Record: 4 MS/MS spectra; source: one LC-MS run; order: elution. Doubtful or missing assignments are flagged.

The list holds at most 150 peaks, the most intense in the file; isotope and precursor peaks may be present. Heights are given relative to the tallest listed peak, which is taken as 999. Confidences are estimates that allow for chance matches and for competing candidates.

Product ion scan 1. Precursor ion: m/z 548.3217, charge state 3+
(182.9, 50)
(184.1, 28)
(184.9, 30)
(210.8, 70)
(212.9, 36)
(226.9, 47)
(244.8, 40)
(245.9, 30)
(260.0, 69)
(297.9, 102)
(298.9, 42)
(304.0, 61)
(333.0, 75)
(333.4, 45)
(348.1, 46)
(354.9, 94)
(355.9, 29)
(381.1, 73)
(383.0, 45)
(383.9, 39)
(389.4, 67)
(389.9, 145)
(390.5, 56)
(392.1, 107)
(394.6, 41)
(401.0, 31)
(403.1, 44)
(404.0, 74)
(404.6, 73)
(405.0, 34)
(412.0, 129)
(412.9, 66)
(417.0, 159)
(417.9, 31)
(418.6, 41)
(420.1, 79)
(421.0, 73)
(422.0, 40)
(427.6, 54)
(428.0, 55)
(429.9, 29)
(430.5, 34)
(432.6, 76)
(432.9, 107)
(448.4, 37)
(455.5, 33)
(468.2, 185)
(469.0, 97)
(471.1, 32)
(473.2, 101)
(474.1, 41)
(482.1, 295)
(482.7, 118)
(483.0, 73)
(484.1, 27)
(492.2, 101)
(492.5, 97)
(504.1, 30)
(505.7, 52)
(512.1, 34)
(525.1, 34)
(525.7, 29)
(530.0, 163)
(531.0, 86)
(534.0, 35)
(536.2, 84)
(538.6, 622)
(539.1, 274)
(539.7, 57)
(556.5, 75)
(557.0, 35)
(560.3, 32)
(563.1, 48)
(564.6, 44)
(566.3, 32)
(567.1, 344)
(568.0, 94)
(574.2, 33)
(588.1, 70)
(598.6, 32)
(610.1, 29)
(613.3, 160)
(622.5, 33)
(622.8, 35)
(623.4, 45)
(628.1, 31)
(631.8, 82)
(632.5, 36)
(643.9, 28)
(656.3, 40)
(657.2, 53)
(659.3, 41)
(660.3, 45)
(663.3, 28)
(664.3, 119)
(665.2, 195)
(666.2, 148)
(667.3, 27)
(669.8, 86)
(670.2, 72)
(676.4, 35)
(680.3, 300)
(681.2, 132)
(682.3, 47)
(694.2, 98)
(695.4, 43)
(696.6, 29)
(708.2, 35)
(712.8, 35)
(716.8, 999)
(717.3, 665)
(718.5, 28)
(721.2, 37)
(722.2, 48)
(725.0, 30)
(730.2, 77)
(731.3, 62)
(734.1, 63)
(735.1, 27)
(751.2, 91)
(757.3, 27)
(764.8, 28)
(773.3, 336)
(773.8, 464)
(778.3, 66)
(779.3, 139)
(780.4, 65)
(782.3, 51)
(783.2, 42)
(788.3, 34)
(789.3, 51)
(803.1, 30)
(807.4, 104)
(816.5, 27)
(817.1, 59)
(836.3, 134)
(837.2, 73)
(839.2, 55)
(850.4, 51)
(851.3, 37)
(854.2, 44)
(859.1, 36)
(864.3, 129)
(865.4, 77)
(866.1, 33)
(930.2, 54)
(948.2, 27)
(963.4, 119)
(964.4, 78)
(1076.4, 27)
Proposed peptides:
1. PLTRPEIGVLVSYAK, probability 0.99
Explained intensity: 37% | Bond coverage: 8 of 14
Labelled peaks: 432.9 is b8^2 | 468.2 is b4 or y4 | 473.2 is b9-18^2 | 482.1 is b9^2 | 538.6 is b10^2 | 567.1 is y5 | 568.0 is y5 iso1 | 631.8 is b12^2 | 680.3 is y6 | 681.2 is y6 iso1 | 694.2 is b6 | 695.4 is b6 iso1 | 716.8 is y13^2 | 773.8 is y14^2 | 779.3 is y7 | 780.4 is y7 iso1 | 807.4 is b7 | 836.3 is y8 | 837.2 is y8 iso1 | 864.3 is b8 | 865.4 is b8 iso1 | 963.4 is b9 | 964.4 is b9 iso1

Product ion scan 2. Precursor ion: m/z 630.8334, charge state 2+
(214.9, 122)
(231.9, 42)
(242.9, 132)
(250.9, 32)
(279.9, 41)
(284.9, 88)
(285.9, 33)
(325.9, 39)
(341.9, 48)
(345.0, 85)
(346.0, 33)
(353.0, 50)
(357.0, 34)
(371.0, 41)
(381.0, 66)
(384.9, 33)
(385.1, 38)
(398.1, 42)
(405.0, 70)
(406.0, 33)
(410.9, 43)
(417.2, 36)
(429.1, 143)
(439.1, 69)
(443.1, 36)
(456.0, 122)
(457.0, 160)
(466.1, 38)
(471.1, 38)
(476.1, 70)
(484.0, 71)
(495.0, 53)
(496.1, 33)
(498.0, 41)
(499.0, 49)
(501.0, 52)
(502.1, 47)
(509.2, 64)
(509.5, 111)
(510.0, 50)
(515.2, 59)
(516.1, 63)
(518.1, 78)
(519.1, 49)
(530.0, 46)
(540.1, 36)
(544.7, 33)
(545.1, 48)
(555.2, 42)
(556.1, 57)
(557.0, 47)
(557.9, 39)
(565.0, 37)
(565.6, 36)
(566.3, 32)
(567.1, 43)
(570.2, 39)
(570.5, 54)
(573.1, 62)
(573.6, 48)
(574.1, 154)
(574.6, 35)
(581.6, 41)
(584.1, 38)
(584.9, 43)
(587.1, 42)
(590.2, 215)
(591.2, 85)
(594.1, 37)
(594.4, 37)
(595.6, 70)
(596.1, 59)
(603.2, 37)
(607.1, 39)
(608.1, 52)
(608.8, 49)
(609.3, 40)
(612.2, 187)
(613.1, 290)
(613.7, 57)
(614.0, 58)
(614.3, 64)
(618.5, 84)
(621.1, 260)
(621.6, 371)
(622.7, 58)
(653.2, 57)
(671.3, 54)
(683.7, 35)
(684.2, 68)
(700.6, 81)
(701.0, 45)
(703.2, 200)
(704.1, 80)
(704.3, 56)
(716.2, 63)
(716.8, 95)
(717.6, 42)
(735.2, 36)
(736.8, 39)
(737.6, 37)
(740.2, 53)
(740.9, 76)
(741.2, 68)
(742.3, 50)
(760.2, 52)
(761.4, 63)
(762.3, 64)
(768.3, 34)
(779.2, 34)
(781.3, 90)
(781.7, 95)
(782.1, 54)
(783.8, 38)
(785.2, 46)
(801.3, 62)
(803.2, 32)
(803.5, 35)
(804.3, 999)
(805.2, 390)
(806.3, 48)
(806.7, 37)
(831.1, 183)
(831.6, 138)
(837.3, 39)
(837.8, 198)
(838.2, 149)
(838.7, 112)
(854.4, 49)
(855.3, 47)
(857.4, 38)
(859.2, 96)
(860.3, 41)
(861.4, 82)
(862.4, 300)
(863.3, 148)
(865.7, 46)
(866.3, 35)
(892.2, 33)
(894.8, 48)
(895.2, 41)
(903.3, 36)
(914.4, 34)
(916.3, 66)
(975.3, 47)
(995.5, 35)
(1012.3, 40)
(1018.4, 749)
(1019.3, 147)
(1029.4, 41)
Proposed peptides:
1. LEN(+0.98)VTLNMLGR, probability 0.85
2. LENVTLN(+0.98)MLGR, probability 0.05
Explained intensity: 38% | Bond coverage: 8 of 10
Labelled peaks under the best match: 214.9 is a2 or y2-17 | 242.9 is b2 | 345.0 is y3 | 429.1 is a4 | 439.1 is b4-18 | 457.0 is b4 | 476.1 is y4 | 509.5 is y9^2 | 540.1 is b5-18 | 574.1 is y10^2 | 590.2 is y5 | 591.2 is y5 iso1 | 621.6 is prec-18^2 | 653.2 is b6-18 | 671.3 is b6 | 703.2 is y6 | 704.1 is y6 iso1 | 768.3 is b7-17 | 785.2 is b7 | 804.3 is y7 | 805.2 is y7 iso1 | 916.3 is b8 | 1018.4 is y9 | 1019.3 is y9 iso1 | 1029.4 is b9

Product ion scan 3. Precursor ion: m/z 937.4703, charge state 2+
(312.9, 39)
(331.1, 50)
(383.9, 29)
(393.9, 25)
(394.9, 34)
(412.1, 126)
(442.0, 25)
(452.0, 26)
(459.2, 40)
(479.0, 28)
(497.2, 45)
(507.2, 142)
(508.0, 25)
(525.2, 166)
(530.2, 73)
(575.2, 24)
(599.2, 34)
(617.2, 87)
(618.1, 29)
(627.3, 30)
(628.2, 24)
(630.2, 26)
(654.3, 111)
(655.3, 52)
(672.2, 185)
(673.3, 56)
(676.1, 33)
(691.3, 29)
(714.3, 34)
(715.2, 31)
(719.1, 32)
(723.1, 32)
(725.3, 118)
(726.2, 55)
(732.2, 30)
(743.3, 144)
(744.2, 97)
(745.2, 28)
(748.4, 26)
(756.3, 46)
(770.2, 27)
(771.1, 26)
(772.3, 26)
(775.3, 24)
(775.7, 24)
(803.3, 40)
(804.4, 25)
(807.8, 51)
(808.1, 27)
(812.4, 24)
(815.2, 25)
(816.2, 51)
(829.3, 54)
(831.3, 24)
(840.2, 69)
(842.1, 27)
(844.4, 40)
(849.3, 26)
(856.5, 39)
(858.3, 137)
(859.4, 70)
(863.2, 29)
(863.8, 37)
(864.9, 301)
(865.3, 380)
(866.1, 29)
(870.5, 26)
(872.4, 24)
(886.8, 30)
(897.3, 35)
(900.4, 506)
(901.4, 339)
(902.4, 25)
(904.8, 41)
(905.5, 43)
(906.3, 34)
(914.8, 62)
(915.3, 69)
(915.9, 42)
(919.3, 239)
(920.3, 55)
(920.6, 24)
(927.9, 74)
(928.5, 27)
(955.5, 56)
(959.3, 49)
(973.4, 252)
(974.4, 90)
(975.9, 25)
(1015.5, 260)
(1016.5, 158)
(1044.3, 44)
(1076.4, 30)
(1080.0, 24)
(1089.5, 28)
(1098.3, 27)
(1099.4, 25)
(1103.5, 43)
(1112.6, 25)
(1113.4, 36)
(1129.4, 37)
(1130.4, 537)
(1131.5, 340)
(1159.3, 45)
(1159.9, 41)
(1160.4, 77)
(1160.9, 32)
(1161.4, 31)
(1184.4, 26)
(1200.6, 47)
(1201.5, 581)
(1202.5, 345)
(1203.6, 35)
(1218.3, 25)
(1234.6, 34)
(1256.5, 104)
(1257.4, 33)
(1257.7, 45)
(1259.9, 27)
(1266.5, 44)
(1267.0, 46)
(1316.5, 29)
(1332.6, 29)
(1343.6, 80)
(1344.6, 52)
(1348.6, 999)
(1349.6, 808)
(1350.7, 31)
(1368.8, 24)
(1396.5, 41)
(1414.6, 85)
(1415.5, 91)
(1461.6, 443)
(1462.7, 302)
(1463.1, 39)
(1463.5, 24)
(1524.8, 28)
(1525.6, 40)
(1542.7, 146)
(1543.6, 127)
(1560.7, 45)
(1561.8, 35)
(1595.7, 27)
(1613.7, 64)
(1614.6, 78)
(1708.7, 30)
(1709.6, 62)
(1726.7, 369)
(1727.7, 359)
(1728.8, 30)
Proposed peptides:
1. GSPAVIFADDPWSAQAIK via the M+1 peak, probability 0.90
Explained intensity: 71% | Bond coverage: 14 of 17
Labelled peaks: 331.1 is y3 | 412.1 is b5 | 459.2 is y4 | 497.2 is a6 | 507.2 is b6-18 | 508.0 is b6-18 iso1 | 525.2 is b6 | 530.2 is y5 | 617.2 is y6 | 618.1 is y6 iso1 | 654.3 is b7-18 | 655.3 is b7-18 iso1 | 672.2 is b7 | 673.3 is b7 iso1 | 725.3 is b8-18 | 726.2 is b8-18 iso1 | 743.3 is b8 | 803.3 is y7 | 804.4 is y7 iso1 | 840.2 is b9-18 | 858.3 is b9 | 859.4 is b9 iso1 | 865.3 is y16^2 | 900.4 is y8 | 901.4 is y8 iso1 | 973.4 is b10 | 974.4 is b10 iso1 | 1015.5 is y9 | 1016.5 is y9 iso1 | 1113.4 is y10-17 | 1130.4 is y10 | 1131.5 is y10 iso1 | 1201.5 is y11 | 1202.5 is y11 iso1 | 1256.5 is b12 | 1257.4 is b12 iso1 | 1343.6 is b13 | 1344.6 is b13 iso1 | 1348.6 is y12 | 1349.6 is y12 iso1 | 1396.5 is b14-18 | 1414.6 is b14 | 1415.5 is b14 iso1 | 1461.6 is y13 | 1462.7 is y13 iso1 | 1525.6 is b15-17 | 1542.7 is b15 or y14-18 | 1560.7 is y14 | 1561.8 is y14 iso1 | 1595.7 is b16-18 | 1708.7 is b17-18 | 1726.7 is b17 | 1727.7 is b17 iso1

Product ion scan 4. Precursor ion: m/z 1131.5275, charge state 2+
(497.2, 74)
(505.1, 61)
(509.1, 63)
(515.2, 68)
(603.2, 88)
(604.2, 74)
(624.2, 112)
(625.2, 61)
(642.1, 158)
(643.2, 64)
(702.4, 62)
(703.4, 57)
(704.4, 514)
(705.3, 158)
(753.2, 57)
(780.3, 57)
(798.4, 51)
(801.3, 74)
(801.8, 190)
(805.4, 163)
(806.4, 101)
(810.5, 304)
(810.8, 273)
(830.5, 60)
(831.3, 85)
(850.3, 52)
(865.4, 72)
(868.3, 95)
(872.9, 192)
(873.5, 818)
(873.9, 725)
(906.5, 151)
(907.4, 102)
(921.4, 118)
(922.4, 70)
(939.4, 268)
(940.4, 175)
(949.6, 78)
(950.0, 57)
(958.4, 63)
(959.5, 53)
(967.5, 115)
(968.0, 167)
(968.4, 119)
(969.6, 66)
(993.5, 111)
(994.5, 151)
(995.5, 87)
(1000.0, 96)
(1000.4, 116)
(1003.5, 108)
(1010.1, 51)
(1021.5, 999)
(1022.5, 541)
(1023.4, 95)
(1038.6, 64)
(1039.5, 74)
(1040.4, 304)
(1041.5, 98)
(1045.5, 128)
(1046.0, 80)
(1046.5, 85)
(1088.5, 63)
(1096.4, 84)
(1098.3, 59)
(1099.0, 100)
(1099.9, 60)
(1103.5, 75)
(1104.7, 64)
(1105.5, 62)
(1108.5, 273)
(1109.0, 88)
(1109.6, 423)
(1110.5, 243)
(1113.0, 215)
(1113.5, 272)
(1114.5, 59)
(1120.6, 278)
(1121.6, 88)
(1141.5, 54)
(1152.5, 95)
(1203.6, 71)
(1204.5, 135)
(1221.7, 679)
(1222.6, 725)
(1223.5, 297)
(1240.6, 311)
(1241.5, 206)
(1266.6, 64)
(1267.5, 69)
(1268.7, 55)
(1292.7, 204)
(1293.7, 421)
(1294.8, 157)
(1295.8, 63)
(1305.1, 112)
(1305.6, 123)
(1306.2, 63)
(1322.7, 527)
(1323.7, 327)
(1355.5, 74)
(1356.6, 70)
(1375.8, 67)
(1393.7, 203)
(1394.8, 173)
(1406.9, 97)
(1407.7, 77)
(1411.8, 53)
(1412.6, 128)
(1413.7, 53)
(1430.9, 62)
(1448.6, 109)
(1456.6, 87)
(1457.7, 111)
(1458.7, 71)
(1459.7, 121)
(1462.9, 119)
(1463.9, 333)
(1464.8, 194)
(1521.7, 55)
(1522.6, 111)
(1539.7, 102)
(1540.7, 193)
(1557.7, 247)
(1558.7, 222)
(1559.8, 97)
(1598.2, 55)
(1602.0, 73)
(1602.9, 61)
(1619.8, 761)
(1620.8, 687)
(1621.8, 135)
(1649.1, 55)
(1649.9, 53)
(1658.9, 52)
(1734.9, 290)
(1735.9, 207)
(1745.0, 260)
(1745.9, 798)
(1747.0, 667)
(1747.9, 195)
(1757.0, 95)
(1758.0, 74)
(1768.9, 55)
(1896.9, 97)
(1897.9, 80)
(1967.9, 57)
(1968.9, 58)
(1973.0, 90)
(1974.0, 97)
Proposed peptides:
1. DFTYDPEATTVDTTPLEAFK via the M+1 peak, probability 0.50
2. DFTYDPEATTVDTTPIEAFK via the M+1 peak, probability 0.50
Labelled peaks under the best match: 624.2 is b5-18 | 625.2 is b5-18 iso1 | 704.4 is y6 | 705.3 is y6 iso1 | 805.4 is y7 | 806.4 is y7 iso1 | 810.5 is y15^2 | 850.3 is b7-18 | 868.3 is b7 | 906.5 is y8 | 907.4 is y8 iso1 | 921.4 is b8-18 | 939.4 is b8 | 940.4 is b8 iso1 | 949.6 is y17^2 | 1000.0 is y18^2 | 1003.5 is y9-18 | 1021.5 is y9 | 1022.5 is y9 iso1 | 1040.4 is b9 | 1041.5 is b9 iso1 | 1103.5 is y10-17 | 1113.5 is a10 | 1120.6 is y10 | 1121.6 is y10 iso1 | 1141.5 is b10 | 1203.6 is y11-18 | 1221.7 is y11 | 1222.6 is b11-18 | 1223.5 is b11-18 iso1 | 1240.6 is b11 | 1241.5 is b11 iso1 | 1305.6 is y12-17 | 1322.7 is y12 | 1323.7 is y12 iso1 | 1355.5 is b12 | 1356.6 is b12 iso1 | 1375.8 is y13-18 | 1393.7 is y13 | 1394.8 is y13 iso1 | 1456.6 is b13 | 1522.6 is y14 | 1539.7 is b14-18 | 1557.7 is b14 | 1558.7 is b14 iso1 | 1619.8 is y15 | 1620.8 is y15 iso1 | 1734.9 is y16 | 1735.9 is y16 iso1 | 1896.9 is b17 | 1897.9 is y17 | 1967.9 is b18 | 1968.9 is b18 iso1

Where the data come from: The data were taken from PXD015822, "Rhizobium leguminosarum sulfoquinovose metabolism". Sample source (organism): Rhizobium cf. leguminosarum. Conditions of this sample: material: whole cell lysate; treatment: sulfoquinovose. The digesting enzyme was trypsin. Spectra were acquired by CID fragmentation; the instrument was LTQ Orbitrap Elite. The fragment scans are low resolution (about ±0.5 m/z).